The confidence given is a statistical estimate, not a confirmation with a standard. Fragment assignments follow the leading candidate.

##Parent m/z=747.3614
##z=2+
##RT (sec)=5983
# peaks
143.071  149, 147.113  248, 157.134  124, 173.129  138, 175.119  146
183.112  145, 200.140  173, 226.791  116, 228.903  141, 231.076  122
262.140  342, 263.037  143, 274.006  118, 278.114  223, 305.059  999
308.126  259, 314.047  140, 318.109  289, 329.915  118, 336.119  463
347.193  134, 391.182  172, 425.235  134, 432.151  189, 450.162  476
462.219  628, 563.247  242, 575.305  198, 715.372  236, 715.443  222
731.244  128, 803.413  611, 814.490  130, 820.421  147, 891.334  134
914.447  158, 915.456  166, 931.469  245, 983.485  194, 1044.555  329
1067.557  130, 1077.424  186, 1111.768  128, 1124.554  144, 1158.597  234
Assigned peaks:
ion	m/z
y1 +K	147.11
y2 +D	262.14
y3 +E	391.18
y4 +A	462.22
y5 +L	575.31
y7 +DL	803.41
y8 +Q	931.47
y9 +L	1044.56
y10 +N	1158.60
b3 +[Formyl]-GSY	336.12
b4 +N	450.16
b5 +L	563.25
y8-NH3	914.45
b3-H2O	318.11
b4-H2O	432.15
a3	308.13
YN internal	278.11
y8-NH3 isotope	915.46
Top candidate: [Formyl]-GSYNLQDLLAEDK
Estimated probability: 80%
Alternatives: GS[Formyl]YNLQDLLAEDK [5%]
Source protein: Angiotensinogen (Agt, P11859); Position in protein: 379-391

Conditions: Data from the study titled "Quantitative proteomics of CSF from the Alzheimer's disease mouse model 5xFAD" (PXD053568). This one is from Mus musculus. The sample: material: cerebrospinal fluid. Proteolysis: trypsin. Fragmentation: HCD; instrument: Q Exactive HF.